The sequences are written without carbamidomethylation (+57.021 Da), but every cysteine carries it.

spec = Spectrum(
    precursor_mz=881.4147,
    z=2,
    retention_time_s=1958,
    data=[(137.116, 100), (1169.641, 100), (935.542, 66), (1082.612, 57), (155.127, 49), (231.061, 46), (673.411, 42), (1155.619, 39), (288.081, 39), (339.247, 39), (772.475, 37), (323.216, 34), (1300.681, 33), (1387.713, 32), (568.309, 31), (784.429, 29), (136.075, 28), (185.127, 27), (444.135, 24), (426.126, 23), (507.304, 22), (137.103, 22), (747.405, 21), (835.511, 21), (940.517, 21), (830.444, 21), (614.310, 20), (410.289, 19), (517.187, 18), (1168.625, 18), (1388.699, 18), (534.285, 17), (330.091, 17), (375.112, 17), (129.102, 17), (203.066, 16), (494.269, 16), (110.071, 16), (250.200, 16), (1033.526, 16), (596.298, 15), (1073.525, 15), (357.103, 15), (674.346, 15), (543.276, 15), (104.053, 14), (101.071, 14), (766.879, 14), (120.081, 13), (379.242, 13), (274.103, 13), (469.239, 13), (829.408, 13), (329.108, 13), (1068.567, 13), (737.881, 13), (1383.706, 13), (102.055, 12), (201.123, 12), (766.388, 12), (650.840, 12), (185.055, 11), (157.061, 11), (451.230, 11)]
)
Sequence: DDGSSMSFYVR[+10.0083]PSPAK[+8.0142]
Assignment confidence: 99%
Chemical formula: C63[13C]12H114N14[15N]6O26S
Mass error: -0.6 ppm
Protein match: Telomeric repeat-binding factor 2-interacting protein 1 (TERF2IP, Q9NYB0)
Order taken from the database: P12-S13, P14-A15
Assigned peaks:
104.053: immonium M
120.081: immonium F
136.075: immonium Y
137.116: y1-H2O
155.127: y1
203.066: a2
231.061: b2
288.081: b3
323.216: y3
357.103: b4-H2O
375.112: b4
444.135: b5-H2O
507.304: y5
650.840: y11^2+
673.411: y6
737.881: y13^2+
766.388: y14^2+
772.475: y7
935.542: y8
1082.612: y9
1169.641: y10
1300.681: y11
1387.713: y12

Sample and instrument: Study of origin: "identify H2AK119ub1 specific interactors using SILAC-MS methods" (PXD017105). The sample is from Homo sapiens. The sample: strain: HEK293T; material: nuclear extract pull-down; extract: mononucleosome pull-down, in-gel digest; bait: H2AK119ub1 mononucleosome and unmodified H2A mononucleosome mixed. The sample was digested using trypsin. Precursors were fragmented using HCD; instrument: Q Exactive.